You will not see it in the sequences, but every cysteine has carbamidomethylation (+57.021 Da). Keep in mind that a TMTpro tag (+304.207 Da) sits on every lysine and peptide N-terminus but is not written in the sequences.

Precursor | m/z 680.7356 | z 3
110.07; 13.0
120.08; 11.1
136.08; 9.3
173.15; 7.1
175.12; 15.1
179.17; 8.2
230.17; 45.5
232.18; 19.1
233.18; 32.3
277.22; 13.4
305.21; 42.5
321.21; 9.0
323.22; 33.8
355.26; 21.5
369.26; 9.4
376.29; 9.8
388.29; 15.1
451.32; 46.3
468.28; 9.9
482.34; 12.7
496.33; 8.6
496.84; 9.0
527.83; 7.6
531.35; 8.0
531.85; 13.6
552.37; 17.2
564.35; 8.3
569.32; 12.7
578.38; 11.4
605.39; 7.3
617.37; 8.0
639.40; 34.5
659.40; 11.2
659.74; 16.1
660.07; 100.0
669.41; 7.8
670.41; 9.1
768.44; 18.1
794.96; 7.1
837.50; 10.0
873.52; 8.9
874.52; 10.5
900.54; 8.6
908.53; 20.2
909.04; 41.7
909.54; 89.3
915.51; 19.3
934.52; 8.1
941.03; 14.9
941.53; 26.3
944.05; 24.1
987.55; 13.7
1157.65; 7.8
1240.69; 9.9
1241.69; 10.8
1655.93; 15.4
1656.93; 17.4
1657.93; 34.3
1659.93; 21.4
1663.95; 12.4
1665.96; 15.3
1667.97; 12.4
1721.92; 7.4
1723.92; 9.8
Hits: {"KM(ox)GLAFESTK": "90%"}
Elemental formula: C73[13C]21H157N15[15N]6O25S | Monoisotopic mass: 2039.1907 Da | Source protein: Apolipoprotein B-100 (APOB, P04114) | Protein positions: 305-314 | Organism: Homo sapiens | Residues the ladder does not order: M2-L4
Ions assigned:
120.08	F immonium
305.21	whole tag
369.26	b1^2+
451.32	y1
527.83	b4^2+
552.37	y2
639.40	y3
659.40	precursor-CH4SO^3+
659.74	precursor-CH4SO^3+ M+1
768.44	y4
915.51	y5

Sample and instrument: Sample: Homo sapiens. Digestion protease: trypsin. Fragmentation was carried out by HCD, with Orbitrap Exploris 480 as the instrument.